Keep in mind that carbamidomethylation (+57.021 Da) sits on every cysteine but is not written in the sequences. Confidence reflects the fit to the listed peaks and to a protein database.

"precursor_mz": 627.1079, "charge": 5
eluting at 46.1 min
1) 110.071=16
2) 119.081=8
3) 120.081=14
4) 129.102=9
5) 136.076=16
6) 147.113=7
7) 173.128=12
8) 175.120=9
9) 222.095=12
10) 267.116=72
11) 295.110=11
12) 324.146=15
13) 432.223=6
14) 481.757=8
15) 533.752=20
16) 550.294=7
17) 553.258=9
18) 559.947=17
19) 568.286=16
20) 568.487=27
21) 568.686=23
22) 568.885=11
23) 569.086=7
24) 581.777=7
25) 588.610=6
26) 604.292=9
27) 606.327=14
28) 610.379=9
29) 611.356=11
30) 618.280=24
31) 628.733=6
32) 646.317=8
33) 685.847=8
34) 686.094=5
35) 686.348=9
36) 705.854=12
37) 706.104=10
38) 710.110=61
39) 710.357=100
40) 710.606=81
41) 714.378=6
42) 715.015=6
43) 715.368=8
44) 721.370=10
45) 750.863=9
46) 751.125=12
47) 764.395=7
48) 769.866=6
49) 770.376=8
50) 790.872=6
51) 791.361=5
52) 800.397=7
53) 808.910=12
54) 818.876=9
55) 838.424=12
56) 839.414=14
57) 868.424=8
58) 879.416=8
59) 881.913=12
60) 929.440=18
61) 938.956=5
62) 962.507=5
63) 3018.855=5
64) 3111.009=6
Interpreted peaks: 147.113 [y1 +K] | 606.327 [y5] | 764.395 [y7 +SA] | 879.416 [y8 +D] | 553.258 [y10 2+ +PE] | 581.777 [y11 2+ +G] | 769.866 [y15 2+] | 881.913 [y17 2+ +SH] | 568.286 [y26 5+] | 295.110 [b2 +MY] | 868.424 [b15 2+] | 129.102 [y1-H2O] | 929.440 [y18-H2O 2+] | 267.116 [a2] | 110.071 [immonium H] | 120.081 [immonium F] | 136.076 [immonium Y] | 568.487 [y26 5+ iso1] | 568.686 [y26 5+ iso2] | 568.885 [y26 5+ iso3]
Likeliest peptide: MYPHRPIMMVISHAAPHGPEDSAPQFSK
Estimated probability: 90%
Modifications: none
Calculated mass: 3130.4939 Da
Mass error: +2.9 ppm
Matched intensity: 33%
Bonds covered: 10 of 27
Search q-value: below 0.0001
Precursor neutral mass: 3130.503 Da
Stretches of unproven order: M1-Y2, P3-I11, S12-H13, P16-H17, P19-E20, S22-A23, P24-S27

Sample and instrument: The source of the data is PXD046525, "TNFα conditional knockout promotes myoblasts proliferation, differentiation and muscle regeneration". The sample derives from Mus musculus. The protease used was trypsin. Fragment spectra were generated by HCD and measured on Orbitrap Exploris 480.